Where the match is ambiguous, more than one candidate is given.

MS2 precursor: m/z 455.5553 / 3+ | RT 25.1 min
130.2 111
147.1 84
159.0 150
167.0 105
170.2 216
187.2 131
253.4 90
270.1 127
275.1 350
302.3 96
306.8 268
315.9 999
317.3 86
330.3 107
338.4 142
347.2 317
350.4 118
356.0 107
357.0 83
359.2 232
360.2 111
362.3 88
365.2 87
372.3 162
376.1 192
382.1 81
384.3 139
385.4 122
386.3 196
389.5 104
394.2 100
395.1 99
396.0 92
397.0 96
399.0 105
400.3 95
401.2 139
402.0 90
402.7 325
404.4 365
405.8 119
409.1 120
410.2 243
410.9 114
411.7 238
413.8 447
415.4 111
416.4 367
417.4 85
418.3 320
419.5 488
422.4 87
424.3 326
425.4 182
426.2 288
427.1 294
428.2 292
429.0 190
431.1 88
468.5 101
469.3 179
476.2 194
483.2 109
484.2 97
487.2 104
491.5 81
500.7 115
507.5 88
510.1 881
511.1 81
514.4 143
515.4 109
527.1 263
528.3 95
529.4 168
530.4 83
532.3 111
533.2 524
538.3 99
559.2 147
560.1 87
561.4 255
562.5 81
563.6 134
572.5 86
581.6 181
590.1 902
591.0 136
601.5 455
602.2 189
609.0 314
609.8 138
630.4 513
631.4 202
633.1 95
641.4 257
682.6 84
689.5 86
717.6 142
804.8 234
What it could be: {"WC[+57.0215]TISSPEEKK": "near certain"}
Modifications: carbamidomethylation on C2; Formula: C59H93N15O20S; Calculated mass: 1363.6442 Da; Backbone bonds with an ion: 9 of 10; Neutral mass: 1363.644 Da; Order not fixed by the main ion series: T3-I4
Matched peaks: y1 = 147.1, y2 = 275.1, y3 = 404.4, y4 = 533.2, y5 = 630.4, y5++ = 315.9, y6 = 717.6, y7++ = 402.7, y9++ = 510.1, y10++ = 590.1, b2 = 347.2, b4 = 561.4, b4 isotope = 562.5, y5 isotope = 631.4

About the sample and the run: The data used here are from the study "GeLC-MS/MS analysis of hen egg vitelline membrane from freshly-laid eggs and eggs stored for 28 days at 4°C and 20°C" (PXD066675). The origin of the sample is Gallus gallus. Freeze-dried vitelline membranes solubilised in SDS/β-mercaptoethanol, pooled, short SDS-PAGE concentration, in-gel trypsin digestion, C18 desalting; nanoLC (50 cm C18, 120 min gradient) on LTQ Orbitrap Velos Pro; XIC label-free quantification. Sample conditions: strain: Lohmann Tradition laying hens; material: egg vitelline membrane; time: 28 days storage; treatment: storage at 4 °C. Protease for the digest: trypsin. Analysis was carried out on LTQ Orbitrap Velos. Fragment tolerance: 0.5 m/z.